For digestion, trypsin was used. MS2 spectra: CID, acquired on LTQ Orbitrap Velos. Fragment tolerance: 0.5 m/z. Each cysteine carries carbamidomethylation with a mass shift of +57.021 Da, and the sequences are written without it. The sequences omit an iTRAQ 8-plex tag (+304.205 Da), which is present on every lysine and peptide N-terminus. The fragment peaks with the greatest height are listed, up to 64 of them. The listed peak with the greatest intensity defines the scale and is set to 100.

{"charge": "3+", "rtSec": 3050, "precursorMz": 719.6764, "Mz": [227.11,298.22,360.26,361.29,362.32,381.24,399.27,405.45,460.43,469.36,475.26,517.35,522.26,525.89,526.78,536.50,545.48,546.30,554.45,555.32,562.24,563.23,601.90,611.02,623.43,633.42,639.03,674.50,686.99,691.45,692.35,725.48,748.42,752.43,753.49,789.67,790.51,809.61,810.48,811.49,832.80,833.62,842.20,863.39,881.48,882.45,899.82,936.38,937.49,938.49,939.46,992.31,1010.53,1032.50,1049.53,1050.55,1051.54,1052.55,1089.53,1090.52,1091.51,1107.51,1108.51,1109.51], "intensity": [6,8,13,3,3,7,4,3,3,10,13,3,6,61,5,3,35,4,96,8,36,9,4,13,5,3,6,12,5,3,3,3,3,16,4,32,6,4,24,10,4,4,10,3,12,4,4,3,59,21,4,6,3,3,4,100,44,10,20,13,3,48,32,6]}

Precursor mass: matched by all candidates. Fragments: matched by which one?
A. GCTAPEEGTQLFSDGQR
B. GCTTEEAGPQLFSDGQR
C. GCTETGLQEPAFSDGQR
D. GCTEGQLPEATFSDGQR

GCTEGQLPEATFSDGQR, listed as D. Count the b and y ions that match: 11 for A, 6 for B, 7 for C and 18 for D.

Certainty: high
Peak annotations:
y3 360.26
y3 M+1 361.29
b1 362.32
b6++ 469.36
y4 475.26
b2 522.26
b7++ 525.89
y10-H2O++ 545.48
y10++ 554.45
y5 562.24
y5 M+1 563.23
y11++ 611.02
b3 623.43
b9++ 639.03
b10++ 674.50
y6-H2O 691.45
b4 752.43
b4 M+1 753.49
b12-H2O++ 789.67
y7 810.48
y7 M+1 811.49
b13++ 842.20
y8 881.48
y8 M+1 882.45
b6 937.49
b6 M+1 938.49
y9 1010.53
b7 1050.55
b7 M+1 1051.54
y10-H2O 1089.53
y10-H2O M+1 1090.52
y10 1107.51
y10 M+1 1108.51